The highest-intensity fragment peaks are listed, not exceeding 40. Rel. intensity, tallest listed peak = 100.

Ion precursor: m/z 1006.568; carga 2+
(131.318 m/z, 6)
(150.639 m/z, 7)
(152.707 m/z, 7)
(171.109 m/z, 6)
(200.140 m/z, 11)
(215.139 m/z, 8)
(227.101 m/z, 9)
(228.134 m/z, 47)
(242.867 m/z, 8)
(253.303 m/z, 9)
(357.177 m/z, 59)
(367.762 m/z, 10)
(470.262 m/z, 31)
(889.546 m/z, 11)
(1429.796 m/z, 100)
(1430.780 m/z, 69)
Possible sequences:
#1 NLELLPNTLDALETSIKK (good, 90%)
Modified residues: none
Explained intensity: 67%
Stretches of unproven order: N1-L2, P6-D10, A11-K18
Assignments: y13 (1429.796), b3 (357.177), b2 (228.134), b4 (470.262), y8 (889.546), a2 (200.140), internal TL (215.139)

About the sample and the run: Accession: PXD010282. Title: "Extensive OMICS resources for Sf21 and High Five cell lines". Species in the dataset: Spodoptera frugiperda and Trichoplusia ni. Digestion protease: trypsin. Multiply charged fragments may be listed at their singly charged m/z, since the data were charge-deconvoluted.